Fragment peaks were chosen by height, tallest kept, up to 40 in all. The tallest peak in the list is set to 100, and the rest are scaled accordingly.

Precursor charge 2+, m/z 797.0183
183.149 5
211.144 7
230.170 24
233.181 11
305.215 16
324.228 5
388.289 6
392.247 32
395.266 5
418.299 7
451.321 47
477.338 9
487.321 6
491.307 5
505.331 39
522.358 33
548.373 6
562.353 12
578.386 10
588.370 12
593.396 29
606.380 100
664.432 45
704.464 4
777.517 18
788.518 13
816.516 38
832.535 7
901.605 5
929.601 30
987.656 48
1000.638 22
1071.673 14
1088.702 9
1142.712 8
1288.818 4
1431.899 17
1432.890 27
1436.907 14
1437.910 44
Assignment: [+304.2071]-SLTPLIAAAK[+304.2071]
Probability: 99%
Could also be: none close
Calculated monoisotopic mass: 1592.0158 Da | Share of listed intensity explained: 76% | Backbone bonds with an ion: 8 of 9 | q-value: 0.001 | Protein match: Serine/threonine-protein kinase PAK 1 (PAK1, Q13153) | Residues: 529-538 | Precursor neutral mass: 1592.022 Da
Labelled peaks:
183.149 → int(PL-CO)
211.144 → int(PL)
305.215 → whole tag
324.228 → int(PLI)
392.247 → b(1)
395.266 → int(PLIA)
451.321 → y(1)
477.338 → a(2)
487.321 → b(2)-H2O
505.331 → b(2)
522.358 → y(2)
578.386 → a(3)
588.370 → b(3)-H2O
593.396 → y(3)
606.380 → b(3)
664.432 → y(4)
777.517 → y(5)
788.518 → a(5)
816.516 → b(5)
901.605 → a(6)
929.601 → b(6)
987.656 → y(7)
1000.638 → b(7)
1071.673 → b(8)
1088.702 → y(8)
1142.712 → b(9)

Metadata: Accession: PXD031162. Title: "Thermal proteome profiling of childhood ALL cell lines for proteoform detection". Species of origin: Homo sapiens. Conditions of this sample: material: cells; health: childhood B cell precursor acute lymphoblastic leukemia; extract: soluble protein after heat treatment; fraction: 57. Enzyme: trypsin. Setup: Q Exactive HF, HCD.